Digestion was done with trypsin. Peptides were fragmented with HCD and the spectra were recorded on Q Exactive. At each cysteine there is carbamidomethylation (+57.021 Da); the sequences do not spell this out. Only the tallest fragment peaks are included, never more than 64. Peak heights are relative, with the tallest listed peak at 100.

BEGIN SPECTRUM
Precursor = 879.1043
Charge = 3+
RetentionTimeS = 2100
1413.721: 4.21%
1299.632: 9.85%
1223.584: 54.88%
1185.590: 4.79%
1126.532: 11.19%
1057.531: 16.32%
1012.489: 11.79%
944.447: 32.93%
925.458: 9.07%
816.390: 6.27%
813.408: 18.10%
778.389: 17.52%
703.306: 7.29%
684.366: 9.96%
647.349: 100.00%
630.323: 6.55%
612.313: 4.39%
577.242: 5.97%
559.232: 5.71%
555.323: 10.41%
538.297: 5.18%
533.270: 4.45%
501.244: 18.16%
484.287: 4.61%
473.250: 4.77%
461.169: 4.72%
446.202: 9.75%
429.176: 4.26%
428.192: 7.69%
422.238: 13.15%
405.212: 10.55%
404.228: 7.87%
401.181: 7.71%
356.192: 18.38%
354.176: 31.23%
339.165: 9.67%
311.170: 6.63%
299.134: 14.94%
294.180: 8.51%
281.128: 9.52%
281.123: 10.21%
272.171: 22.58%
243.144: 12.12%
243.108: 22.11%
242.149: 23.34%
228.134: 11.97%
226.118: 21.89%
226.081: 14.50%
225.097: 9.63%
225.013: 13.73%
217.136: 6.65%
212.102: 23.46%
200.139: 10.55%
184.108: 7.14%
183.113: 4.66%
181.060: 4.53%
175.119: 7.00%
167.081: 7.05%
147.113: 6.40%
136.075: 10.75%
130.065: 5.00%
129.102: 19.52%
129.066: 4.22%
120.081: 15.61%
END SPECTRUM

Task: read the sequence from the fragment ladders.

The neutral mass calculated from the precursor m/z 879.1043 and charge 3+ is 2634.291 Da.

y series read C-terminus first; origin at water plus a proton (19.018):
y1 147.113: +128.095 = K
y2 294.180: +147.067 = F
y3 422.238: +128.058 = Q
y5 647.349: +225.111 = a mass that would fit P + Q
y6 778.389: +131.040 = M
y7 925.458: +147.069 = F
y8 1012.489: +87.031 = S
y9 1126.532: +114.043 = N
y10 1223.584: +97.052 = P
MH+ exceeds the last y ion by 1411.71, corresponding to residues left unassigned

The b series goes from the N-terminus, and its starting value is a proton (1.007):
b? 129.066: +128.059 = a mass that would fit Q, or A + G
b? 242.149: +113.083 = L/I
b? 356.192: +114.043 = N
b? 484.287: +128.095 = K
b? 555.323: +71.036 = A
b? 684.366: +129.043 = E
b? 813.408: +129.042 = E
b? 944.447: +131.039 = M
b? 1057.531: +113.084 = L/I
b? 1185.590: +128.059 = Q
b? 1299.632: +114.042 = N

Across the two ladders, b 1299.632 to the complement of y 1223.584: 113.09 = L/I

What the steps support is {128.059}LNKAEEMLQNLPNSFM{225.111}QFK; they leave the rest open. L is written for L/I.

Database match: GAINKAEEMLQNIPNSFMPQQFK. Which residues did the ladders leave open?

128.059: GA, 128.059 by calculation
225.111: PQ, 225.111 by calculation
Its calculated mass is 2634.293 Da, and the precursor gives 2634.291.

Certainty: 0.99
What each peak is:
| m/z | ion |
|---|---|
| 120.08 | immonium F |
| 129.07 | b2 |
| 129.10 | y1-H2O |
| 147.11 | y1 |
| 184.11 | internal-PN-CO |
| 200.14 | internal-KA |
| 212.10 | internal-PN |
| 226.12 | internal-PQ |
| 228.13 | internal-IN |
| 242.15 | b3 |
| 243.11 | internal-QN |
| 243.14 | internal-NK |
| 281.12 | internal-PNS-H2O |
| 294.18 | y2 |
| 299.13 | internal-PNS |
| 339.17 | b4-NH3 |
| 354.18 | internal-PQQ |
| 356.19 | b4 |
| 404.23 | y3-H2O |
| 405.21 | y3-NH3 |
| 422.24 | y3 |
| 446.20 | internal-PNSF |
| 461.17 | internal-AEEM |
| 484.29 | b5 |
| 501.24 | internal-PQQF |
| 533.27 | y4-NH3 |
| 538.30 | b6-NH3 |
| 555.32 | b6 |
| 577.24 | internal-PNSFM |
| 630.32 | y5-NH3 |
| 647.35 | y5 |
| 684.37 | b7 |
| 778.39 | y6 |
| 813.41 | b8 |
| 925.46 | y7 |
| 944.45 | b9 |
| 1012.49 | y8 |
| 1057.53 | b10 |
| 1126.53 | y9 |
| 1185.59 | b11 |
| 1223.58 | y10 |
| 1299.63 | b12 |